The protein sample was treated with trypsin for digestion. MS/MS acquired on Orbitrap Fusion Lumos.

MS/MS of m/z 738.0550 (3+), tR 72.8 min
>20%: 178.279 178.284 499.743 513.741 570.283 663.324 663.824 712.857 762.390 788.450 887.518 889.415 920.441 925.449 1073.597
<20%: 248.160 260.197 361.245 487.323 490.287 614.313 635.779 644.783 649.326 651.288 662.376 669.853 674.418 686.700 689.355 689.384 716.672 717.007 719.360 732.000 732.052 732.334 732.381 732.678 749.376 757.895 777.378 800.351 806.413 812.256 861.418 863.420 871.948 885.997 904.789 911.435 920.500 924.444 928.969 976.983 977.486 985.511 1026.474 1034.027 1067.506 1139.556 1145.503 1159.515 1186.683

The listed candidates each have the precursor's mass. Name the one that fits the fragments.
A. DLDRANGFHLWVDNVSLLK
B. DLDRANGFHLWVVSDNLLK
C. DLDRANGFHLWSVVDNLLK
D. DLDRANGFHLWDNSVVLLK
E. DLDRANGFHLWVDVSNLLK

B, peptide DLDRANGFHLWVVSDNLLK. A count of matched b and y ions gives 15 for A, 19 for B, 15 for C, 13 for D and 17 for E.

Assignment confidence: confident
Interpreted peaks:
513.741: b9²⁺
1073.597: y9
889.415: b8
570.283: b10²⁺
887.518: y8
920.441: b16²⁺
788.450: y7
712.857: b12²⁺
663.824: b11²⁺ M+1
663.324: b11²⁺
762.390: b13²⁺
1186.683: y10
732.381: p-NH3³⁺
863.420: b15²⁺
911.435: b16-H2O²⁺
977.486: b17²⁺ M+1
1026.474: b9
689.384: y6
487.323: y4
1139.556: b10
662.376: y11²⁺
260.197: y2
732.052: p-H2O³⁺
976.983: b17²⁺
861.418: a8